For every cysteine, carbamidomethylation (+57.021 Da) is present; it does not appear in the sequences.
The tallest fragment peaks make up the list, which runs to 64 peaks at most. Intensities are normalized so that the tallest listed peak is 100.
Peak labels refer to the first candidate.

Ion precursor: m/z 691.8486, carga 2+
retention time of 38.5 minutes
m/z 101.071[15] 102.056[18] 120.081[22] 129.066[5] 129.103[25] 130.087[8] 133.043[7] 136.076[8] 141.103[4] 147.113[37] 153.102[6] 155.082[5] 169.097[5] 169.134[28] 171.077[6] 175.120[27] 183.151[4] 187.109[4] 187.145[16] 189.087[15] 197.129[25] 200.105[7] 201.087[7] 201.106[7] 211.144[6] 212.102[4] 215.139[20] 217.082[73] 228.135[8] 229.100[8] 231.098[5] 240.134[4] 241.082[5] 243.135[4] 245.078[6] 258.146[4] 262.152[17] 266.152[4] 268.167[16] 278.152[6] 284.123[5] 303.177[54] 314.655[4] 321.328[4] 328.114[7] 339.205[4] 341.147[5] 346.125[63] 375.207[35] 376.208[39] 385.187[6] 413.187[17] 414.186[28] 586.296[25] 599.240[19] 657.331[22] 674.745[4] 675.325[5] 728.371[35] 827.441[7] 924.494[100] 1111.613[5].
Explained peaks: 175.120 -> y1 +R | 303.177 -> y3 +GA | 586.296 -> y6 +PAD | 657.331 -> y7 +A | 728.371 -> y8 +A | 827.441 -> y9 +V | 924.494 -> y10 +P | 217.082 -> b2 +TD | 346.125 -> b3 +E | 328.114 -> b3-H2O | 189.087 -> a2 | 101.071 -> int(GA-CO) | 129.066 -> int(GA) | 141.103 -> int(AP-CO) | 169.097 -> int(AP) | 169.134 -> int(PV-CO) | 183.151 -> int(LP-CO) | 197.129 -> int(PV) | 211.144 -> int(LP) | 215.139 -> int(EL-CO) | 240.134 -> int(AAP) | 243.135 -> int(EL) | 245.078 -> int(DE) | 268.167 -> int(PVA) | 284.123 -> int(PAD) | 339.205 -> int(PVAA) | 341.147 -> int(PADG) | 102.056 -> imm E
Sequences that fit:
- TDELPVAAPADGAR: firm
Chemical formula: C58H95N17O22; Theoretical neutral mass: 1381.6838 Da; Precursor mass error: -0.8 ppm; Share of listed intensity explained: 60%; Cleavages seen: 9 of 13; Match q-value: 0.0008; From protein: Clustered mitochondria protein homolog (CLUH, A0ABI8AHH4); Measured neutral mass: 1381.683 Da

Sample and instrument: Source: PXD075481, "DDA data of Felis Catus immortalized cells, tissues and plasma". The analysed material came from Felis catus. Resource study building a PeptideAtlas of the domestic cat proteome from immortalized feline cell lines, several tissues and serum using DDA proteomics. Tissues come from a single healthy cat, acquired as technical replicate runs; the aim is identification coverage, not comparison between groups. Recorded for this sample: material: brain tissue; health: healthy. The digest was prepared with trypsin. Note that the data were acquired on Q Exactive HF with HCD fragmentation.